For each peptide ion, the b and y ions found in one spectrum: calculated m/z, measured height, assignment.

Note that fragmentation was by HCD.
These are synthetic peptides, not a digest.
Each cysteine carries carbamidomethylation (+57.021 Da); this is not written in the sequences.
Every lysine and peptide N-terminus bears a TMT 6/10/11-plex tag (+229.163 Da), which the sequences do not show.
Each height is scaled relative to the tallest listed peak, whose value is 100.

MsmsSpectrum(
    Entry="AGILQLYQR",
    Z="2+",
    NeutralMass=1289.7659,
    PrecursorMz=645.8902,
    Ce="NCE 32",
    Mz=[175.119, 301.207, 303.178, 358.229, 466.241, 471.313, 579.325, 584.397, 707.383, 712.456, 820.468, 825.540, 933.552, 988.603, 990.573, 1116.661],
    I=[61, 38, 8, 22, 10, 48, 12, 45, 14, 100, 35, 78, 9, 38, 55, 30],
    label=["y(1)", "b(1)", "y(2)", "b(2)", "y(3)", "b(3)", "y(4)", "b(4)", "y(5)", "b(5)", "y(6)", "b(6)", "y(7)", "b(7)", "y(8)", "b(8)"]
)

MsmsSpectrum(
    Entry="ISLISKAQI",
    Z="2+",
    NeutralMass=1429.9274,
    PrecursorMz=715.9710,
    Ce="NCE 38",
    Mz=[260.160, 331.198, 343.254, 430.286, 543.370, 550.876, 586.394, 650.424, 656.454, 688.456, 743.486, 775.488, 888.572, 1001.656, 1088.688, 1100.744, 1171.781],
    I=[3, 1, 100, 60, 59, 49, 44, 55, 44, 16, 16, 45, 20, 10, 39, 2, 1],
    label=["y(2)", "y(3)", "b(1)", "b(2)", "b(3)", "b(6)(2+)", "b(7)(2+)", "b(8)(2+)", "b(4)", "y(4)", "b(5)", "y(5)", "y(6)", "y(7)", "y(8)", "b(6)", "b(7)"]
)

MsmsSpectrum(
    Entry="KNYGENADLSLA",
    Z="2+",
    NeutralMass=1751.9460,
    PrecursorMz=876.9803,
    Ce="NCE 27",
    Mz=[203.139, 290.171, 582.824, 587.428, 618.343, 675.856, 701.471, 732.398, 775.914, 832.456, 864.534, 1050.598, 1164.641, 1235.678, 1350.705],
    I=[3, 1, 6, 2, 9, 100, 2, 52, 74, 24, 1, 2, 1, 1, 2],
    label=["y(2)", "y(3)", "b(6)(2+)", "b(1)", "b(7)(2+)", "b(8)(2+)", "b(2)", "b(9)(2+)", "b(10)(2+)", "b(11)(2+)", "b(3)", "b(5)", "b(6)", "b(7)", "b(8)"]
)